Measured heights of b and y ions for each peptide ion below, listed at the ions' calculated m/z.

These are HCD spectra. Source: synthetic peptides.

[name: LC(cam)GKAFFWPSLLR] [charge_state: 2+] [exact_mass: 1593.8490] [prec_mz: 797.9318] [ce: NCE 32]
- [175.119,196] = y1+
- [274.122,383] = b2+
- [288.203,40] = y2+
- [331.143,106] = b3+
- [401.287,33] = y3+
- [459.238,103] = b4+
- [488.319,38] = y4+
- [530.276,290] = b5+
- [585.372,749] = y5+
- [632.864,80] = y10++
- [661.374,106] = y11++
- [677.344,109] = b6+
- [741.390,217] = y12++
- [771.451,565] = y6+
- [824.412,76] = b7+
- [918.520,608] = y7+
- [1010.492,71] = b8+
- [1065.588,837] = y8+
- [1136.625,999] = y9+
- [1264.720,65] = y10+
- [1307.661,13] = b11+
- [1321.742,354] = y11+
- [1481.772,17] = y12+

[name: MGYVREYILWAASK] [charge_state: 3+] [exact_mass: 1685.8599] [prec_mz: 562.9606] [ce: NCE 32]
- [147.113,211] = y1+
- [189.069,68] = b2+
- [234.145,278] = y2+
- [281.653,19] = y5++
- [305.182,217] = y3+
- [376.219,202] = y4+
- [562.298,444] = y5+
- [618.840,76] = y10++
- [668.375,101] = y11++
- [675.382,294] = y6+
- [736.345,55] = b6+
- [749.906,278] = y12++
- [778.417,999] = y13++
- [788.466,28] = y7+
- [1012.492,179] = b8+
- [1125.576,84] = b9+

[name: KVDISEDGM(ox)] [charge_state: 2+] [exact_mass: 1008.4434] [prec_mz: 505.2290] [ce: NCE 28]
- [166.053,999] = y1+
- [223.075,259] = y2+
- [228.171,44] = b2+
- [338.102,165] = y3+
- [343.198,83] = b3+
- [394.195,32] = b7++
- [456.282,305] = b4+
- [467.144,26] = y4+
- [543.314,110] = b5+
- [554.176,196] = y5+
- [672.356,126] = b6+
- [787.383,129] = b7+
- [844.405,176] = b8+

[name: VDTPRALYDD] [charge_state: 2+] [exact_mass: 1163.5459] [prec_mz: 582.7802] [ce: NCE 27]
- [134.045,403] = y1+
- [215.103,849] = b2+
- [249.072,999] = y2+
- [316.150,252] = b3+
- [320.674,7] = b6++
- [377.216,34] = b7++
- [412.135,240] = y3+
- [425.209,74] = y7++
- [458.748,33] = b8++
- [475.733,145] = y8++
- [516.261,93] = b9++
- [525.219,16] = y4+
- [569.304,44] = b5+
- [596.256,11] = y5+
- [640.341,71] = b6+
- [752.357,40] = y6+
- [753.425,476] = b7+
- [849.410,708] = y7+
- [916.489,579] = b8+
- [950.458,545] = y8+
- [1031.516,167] = b9+
- [1065.485,351] = y9+

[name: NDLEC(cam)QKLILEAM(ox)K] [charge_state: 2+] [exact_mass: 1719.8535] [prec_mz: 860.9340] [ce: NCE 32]
- [147.113,338] = y1+
- [230.077,999] = b2+
- [294.148,502] = y2+
- [343.161,796] = b3+
- [365.185,669] = y3+
- [472.204,389] = b4+
- [494.228,345] = y4+
- [501.240,85] = b8++
- [557.782,41] = b9++
- [607.312,389] = y5+
- [625.336,140] = y10++
- [632.234,141] = b5+
- [678.845,80] = b11++
- [689.857,72] = y11++
- [720.396,225] = y6+
- [746.399,200] = y12++
- [760.293,129] = b6+
- [833.480,240] = y7+
- [888.388,136] = b7+
- [961.575,139] = y8+
- [1001.472,429] = b8+
- [1089.634,67] = y9+
- [1114.556,366] = b9+
- [1227.640,132] = b10+
- [1249.664,201] = y10+
- [1356.683,125] = b11+
- [1378.707,150] = y11+

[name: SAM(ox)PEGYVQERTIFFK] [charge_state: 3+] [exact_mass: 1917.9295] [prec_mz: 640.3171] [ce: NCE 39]
- [147.113,999] = y1+
- [159.076,759] = b2+
- [294.181,811] = y2+
- [306.112,379] = b3+
- [441.250,371] = y3+
- [534.795,65] = y8++
- [554.334,45] = y4+
- [584.330,93] = y9++
- [655.381,73] = y5+
- [665.861,35] = y10++
- [694.372,249] = y11++
- [758.893,129] = y12++
- [807.420,272] = y13++
- [811.482,169] = y6+
- [940.525,241] = y7+
- [1068.584,499] = y8+
- [1167.652,382] = y9+
- [1330.715,119] = y10+
- [1387.737,427] = y11+
- [1516.779,219] = y12+

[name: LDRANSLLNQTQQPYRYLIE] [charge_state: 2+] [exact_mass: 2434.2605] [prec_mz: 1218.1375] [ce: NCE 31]
- [261.145,34] = y2+
- [385.219,78] = b3+
- [570.299,67] = b5+
- [657.331,30] = b6+
- [693.393,39] = y5+
- [770.416,47] = b7+
- [883.500,82] = b8+
- [949.995,148] = b16++
- [953.509,215] = y7+
- [997.543,89] = b9+
- [1031.527,37] = b17++
- [1081.568,84] = y8+
- [1088.069,142] = b18++
- [1104.082,999] = y18++
- [1125.601,44] = b10+
- [1144.611,312] = b19++
- [1209.626,976] = y9+
- [1226.649,62] = b11+
- [1310.674,60] = y10+
- [1354.707,63] = b12+
- [1438.733,35] = y11+
- [1482.766,136] = b13+
- [1552.775,62] = y12+
- [1665.859,48] = y13+

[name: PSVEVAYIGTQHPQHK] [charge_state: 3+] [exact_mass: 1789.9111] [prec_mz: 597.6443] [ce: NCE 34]
- [147.113,661] = y1+
- [185.092,943] = b2+
- [284.172,719] = y2+
- [413.203,382] = b4+
- [466.738,145] = y8++
- [509.283,939] = y4+
- [512.271,171] = b5+
- [523.281,238] = y9++
- [583.309,328] = b6+
- [604.812,263] = y10++
- [640.331,377] = y11++
- [646.342,223] = y5+
- [689.865,205] = y12++
- [746.372,237] = b7+
- [754.381,258] = b14++
- [754.386,258] = y13++
- [847.436,226] = y15++
- [875.448,233] = y7+
- [932.470,999] = y8+
- [1045.554,359] = y9+
- [1208.617,232] = y10+
- [1279.654,243] = y11+

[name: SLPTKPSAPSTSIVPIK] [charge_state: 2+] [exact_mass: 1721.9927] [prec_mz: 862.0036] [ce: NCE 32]
- [147.113,152] = y1+
- [201.123,77] = b2+
- [260.197,45] = y2+
- [298.176,34] = b3+
- [357.250,679] = y3+
- [399.224,25] = b4+
- [456.318,135] = y4+
- [527.319,14] = b5+
- [569.402,21] = y5+
- [598.848,49] = y12++
- [624.372,14] = b6+
- [656.434,15] = y6+
- [662.895,133] = y13++
- [757.482,15] = y7+
- [761.946,340] = y15++
- [782.441,37] = b8+
- [941.567,169] = y9+
- [1012.604,49] = y10+
- [1067.573,62] = b11+
- [1099.636,59] = y11+
- [1154.605,24] = b12+
- [1196.688,999] = y12+
- [1267.689,44] = b13+
- [1324.783,48] = y13+
- [1366.758,87] = b14+
- [1522.884,45] = y15+

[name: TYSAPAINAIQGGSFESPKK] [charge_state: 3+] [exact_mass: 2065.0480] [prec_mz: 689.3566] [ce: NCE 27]
- [147.113,11] = y1+
- [265.118,309] = b2+
- [352.150,85] = b3+
- [372.261,40] = y3+
- [423.187,24] = b4+
- [459.293,51] = y4+
- [532.772,10] = y10++
- [588.335,12] = y5+
- [591.277,8] = b6+
- [624.833,9] = y12++
- [681.854,28] = y13++
- [735.404,19] = y6+
- [738.396,51] = y14++
- [773.915,19] = y15++
- [818.404,10] = b8+
- [822.436,948] = y7+
- [822.441,948] = y16++
- [857.960,169] = y17++
- [879.457,25] = y8+
- [889.441,20] = b9+
- [901.476,999] = y18++
- [936.479,139] = y9+
- [983.007,20] = y19++
- [1064.537,126] = y10+
- [1177.621,49] = y11+
- [1248.658,25] = y12+
- [1362.701,66] = y13+
- [1475.785,8] = y14+

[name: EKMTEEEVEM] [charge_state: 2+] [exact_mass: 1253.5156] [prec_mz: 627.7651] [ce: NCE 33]
- [150.058,999] = y1+
- [258.145,104] = b2+
- [279.101,178] = y2+
- [378.169,21] = y3+
- [389.185,136] = b3+
- [439.184,33] = b7++
- [490.233,74] = b4+
- [563.244,12] = y9++
- [619.276,83] = b5+
- [748.318,106] = b6+
- [877.361,407] = b7+
- [976.429,245] = b8+
- [1105.472,85] = b9+

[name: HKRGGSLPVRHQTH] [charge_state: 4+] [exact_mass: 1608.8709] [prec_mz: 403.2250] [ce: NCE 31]
- [156.077,999] = y1+
- [211.635,23] = b3++
- [257.124,122] = y2+
- [261.625,28] = y4++
- [292.160,28] = y7+++
- [312.172,56] = b6++
- [363.553,85] = b10+++
- [368.714,449] = b7++
- [389.209,25] = y6++
- [409.239,162] = b11+++
- [417.241,56] = b8++
- [437.736,146] = y7++
- [448.913,36] = y12+++
- [451.925,379] = b12+++
- [466.775,36] = b9++
- [485.608,324] = b13+++
- [491.611,653] = y13+++
- [522.242,46] = y4+
- [536.305,56] = b5+
- [544.825,165] = b10++
- [613.355,224] = b11++
- [677.384,143] = b12++
- [736.421,100] = b7+